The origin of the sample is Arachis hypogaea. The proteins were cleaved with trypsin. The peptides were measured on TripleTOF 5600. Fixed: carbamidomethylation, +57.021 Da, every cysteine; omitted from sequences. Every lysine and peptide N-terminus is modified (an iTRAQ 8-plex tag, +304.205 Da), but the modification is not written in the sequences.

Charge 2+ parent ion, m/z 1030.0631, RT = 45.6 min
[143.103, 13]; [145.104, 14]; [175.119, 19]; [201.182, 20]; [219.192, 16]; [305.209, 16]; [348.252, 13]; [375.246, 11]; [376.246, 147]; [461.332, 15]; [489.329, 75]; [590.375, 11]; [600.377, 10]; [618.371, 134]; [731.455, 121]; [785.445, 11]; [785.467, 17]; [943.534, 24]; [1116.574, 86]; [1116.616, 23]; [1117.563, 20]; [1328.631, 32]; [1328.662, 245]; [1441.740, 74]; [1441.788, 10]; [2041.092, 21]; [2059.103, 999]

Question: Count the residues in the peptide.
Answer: It has 17 residues.

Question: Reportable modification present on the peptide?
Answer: No, none to report.

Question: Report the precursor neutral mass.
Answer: Evaluating 2 × (m/z − 1.00728) gives 2058.112 Da.

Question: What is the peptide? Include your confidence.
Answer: AIELPDAMENAGAALIR
Probability: 99%
Next best: n/a

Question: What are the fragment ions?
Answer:
* 175.119 = y1
* 305.209 = cleaved tag
* 348.252 = a1
* 376.246 = b1
* 461.332 = a2
* 489.329 = b2
* 590.375 = a3
* 600.377 = y6
* 618.371 = b3
* 731.455 = b4
* 785.467 = y8
* 943.534 = b6
* 1116.574 = y11
* 1328.662 = y13
* 1441.740 = y14
* 2059.103 = prec

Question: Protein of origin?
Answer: RuBisCO large subunit-binding protein subunit alpha (Ahy_A03g016918, A0A445E4X3), residues 175 to 191 (not unique: other genes encoding it, 1).

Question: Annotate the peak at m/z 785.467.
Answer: The annotation at m/z 785.467 is y8, which stands for the last 8 residues (NAGAALIR), charge 1+.